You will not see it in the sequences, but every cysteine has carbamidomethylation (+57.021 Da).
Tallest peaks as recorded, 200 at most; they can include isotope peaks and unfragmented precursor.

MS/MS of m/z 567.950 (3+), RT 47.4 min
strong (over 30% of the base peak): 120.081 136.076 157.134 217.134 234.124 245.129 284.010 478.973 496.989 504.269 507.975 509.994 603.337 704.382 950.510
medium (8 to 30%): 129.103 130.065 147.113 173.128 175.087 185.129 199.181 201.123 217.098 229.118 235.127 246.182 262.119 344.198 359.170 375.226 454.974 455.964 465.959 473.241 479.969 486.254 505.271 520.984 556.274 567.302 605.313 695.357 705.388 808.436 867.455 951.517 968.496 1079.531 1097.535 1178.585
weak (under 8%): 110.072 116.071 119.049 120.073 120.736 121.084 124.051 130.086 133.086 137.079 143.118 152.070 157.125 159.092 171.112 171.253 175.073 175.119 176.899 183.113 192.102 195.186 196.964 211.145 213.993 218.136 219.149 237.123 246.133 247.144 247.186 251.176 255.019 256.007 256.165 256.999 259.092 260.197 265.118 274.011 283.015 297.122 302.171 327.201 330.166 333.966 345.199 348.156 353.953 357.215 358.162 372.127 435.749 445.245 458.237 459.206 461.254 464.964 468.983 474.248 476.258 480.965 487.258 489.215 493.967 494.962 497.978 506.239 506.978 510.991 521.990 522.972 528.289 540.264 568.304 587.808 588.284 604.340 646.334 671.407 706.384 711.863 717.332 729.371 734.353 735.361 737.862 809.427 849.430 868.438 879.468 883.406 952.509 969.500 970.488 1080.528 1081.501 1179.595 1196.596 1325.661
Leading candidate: NFPFVETYTVEEVK
Estimated probability: 0.99
Modified residues: none; Formula: C80H116N16O25; Monoisotopic mass: 1700.8298 Da; Bond coverage: 12 of 13; Taxon: Homo sapiens; Precursor neutral mass: 1700.828 Da; Stretches of unproven order: N1-F2
Peak labels: 234.124 (a2); 136.076 (imm Y); 704.382 (y6); 120.081 (imm F); 504.269 (y4); 245.129 (FP internal); 217.134 (FP-CO internal); 603.337 (y5); 246.182 (y2); 262.119 (b2); 705.388 (y6 iso1); 201.123 (TV internal); 473.241 (PFVE internal); 229.118 (VE internal); 968.496 (y8); 129.103 (y1-H2O); 867.455 (y7); 344.198 (PFV internal); 147.113 (y1); 173.128 (TV-CO internal); 1178.585 (y10-H2O); 1079.531 (y9-H2O); 1097.535 (y9); 235.127 (a2 iso1); 605.313 (b5); 375.226 (y3); 505.271 (y4 iso1); 359.170 (b3); 486.254 (y4-H2O); 130.086 (y1-NH3); 237.123 (TY-CO internal); 1179.595 (y10-H2O iso1); 1196.596 (y10); 604.340 (y5 iso1); 246.133 (FP internal iso1); 711.863 (y12-H2O(2+)); 265.118 (TY internal); 734.353 (b6); 489.215 (b4-NH3); 330.166 (VET internal); 1081.501 (b9-H2O); 1080.528 (y9-H2O iso1); 969.500 (y8 iso1); 219.149 (FV-CO internal); 459.206 (TVEE internal); 1325.661 (y11-H2O); 474.248 (PFVE internal iso1); 849.430 (y7-H2O); 357.215 (y3-H2O); 540.264 (y9-H2O(2+)); 735.361 (b6 iso1); 259.092 (EE internal); 121.084 (imm F iso1); 717.332 (b6-NH3); 506.239 (b4); 218.136 (FP-CO internal iso1); 302.171 (y5(2+)); 588.284 (b5-NH3); 487.258 (y4-H2O iso1); 358.162 (VEE internal); 247.144 (FV internal); 183.113 (TV-H2O internal); 247.186 (y2 iso1); 345.199 (PFV internal iso1); 137.079 (imm Y iso1)

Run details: The biological material was derived from Homo sapiens. MS/MS fragmentation: HCD.